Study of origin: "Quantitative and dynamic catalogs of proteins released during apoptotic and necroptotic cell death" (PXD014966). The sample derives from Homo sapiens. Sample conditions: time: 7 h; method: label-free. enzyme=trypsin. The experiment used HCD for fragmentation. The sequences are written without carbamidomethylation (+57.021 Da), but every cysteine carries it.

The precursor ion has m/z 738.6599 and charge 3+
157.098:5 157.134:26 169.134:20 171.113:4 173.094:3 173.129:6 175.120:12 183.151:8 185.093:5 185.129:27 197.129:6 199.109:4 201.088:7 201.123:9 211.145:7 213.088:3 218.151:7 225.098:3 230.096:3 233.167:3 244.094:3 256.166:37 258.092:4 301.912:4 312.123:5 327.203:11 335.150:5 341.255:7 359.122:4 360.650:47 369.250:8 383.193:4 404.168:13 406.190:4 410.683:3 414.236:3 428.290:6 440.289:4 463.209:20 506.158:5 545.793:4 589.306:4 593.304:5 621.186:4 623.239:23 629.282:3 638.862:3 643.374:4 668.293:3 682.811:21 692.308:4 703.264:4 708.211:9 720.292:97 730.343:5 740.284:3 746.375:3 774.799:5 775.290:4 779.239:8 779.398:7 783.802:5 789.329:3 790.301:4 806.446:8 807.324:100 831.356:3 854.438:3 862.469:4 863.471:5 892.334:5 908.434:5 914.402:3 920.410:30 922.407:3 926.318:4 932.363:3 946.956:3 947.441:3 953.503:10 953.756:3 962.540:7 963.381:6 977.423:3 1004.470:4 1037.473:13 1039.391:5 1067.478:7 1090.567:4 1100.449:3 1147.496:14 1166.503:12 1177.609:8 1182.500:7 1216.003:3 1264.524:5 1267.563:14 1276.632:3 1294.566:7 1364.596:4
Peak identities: y1 = 175.120, y2 = 335.150, y3 = 406.190, y4 = 463.209, y5 = 623.239, y5^2 = 312.123, y6 = 720.292, y6^2 = 360.650, y7 = 807.324, y7^2 = 404.168, y8 = 920.410, y9 = 1067.478, y10 = 1182.500, b2 = 185.129, b3 = 256.166, b4 = 369.250, b5 = 440.289, b11 = 1147.496, b12 = 1294.566, y6-NH3 = 703.264, y7-NH3 = 790.301, a2 = 157.134, a4 = 341.255, internal SP-CO = 157.098, internal IS-CO = 173.129, internal SP = 185.093, internal IS = 201.123, internal PC-CO = 230.096, internal QD = 244.094, internal PC = 258.092, internal QDD = 359.122, internal DM[Oxidation]QD = 506.158
Likeliest peptide: AIAIASDM[Oxidation]QDDFISPCGACR
Probability correct: 99%
Elemental formula: C90H144N26O33S3
Monoisotopic mass: 2212.9551 Da
Precursor mass error: +1.2 ppm
Matched intensity: 60%
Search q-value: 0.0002
From protein: Cytidine deaminase (CDA, P32320)
Observed mass: 2212.958 Da
Residues the ladder does not order: A1-I2, S6-D10